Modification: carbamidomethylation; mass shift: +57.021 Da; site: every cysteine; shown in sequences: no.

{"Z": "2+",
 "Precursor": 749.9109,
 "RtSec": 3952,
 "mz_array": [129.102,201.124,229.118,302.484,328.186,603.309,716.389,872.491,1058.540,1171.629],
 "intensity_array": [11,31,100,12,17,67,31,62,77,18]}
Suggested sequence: VEVLGEGVIPETTR
Probability: 65%
Lower-ranked matches: VEVLGEGVLPETTR (prob. 20%)
The I/L forms fit the peaks equally well.
Identified fragments under the best match: 201.124 a2, 229.118 b2, 328.186 b3, 603.309 y5, 716.389 y6, 872.491 y8, 1058.540 y10, 1171.629 y11

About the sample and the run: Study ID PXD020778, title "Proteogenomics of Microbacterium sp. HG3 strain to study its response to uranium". The biological material was derived from Microbacterium sp. Recorded for this sample: strain: HG3. Digest: trypsin. Data acquired on Q Exactive HF.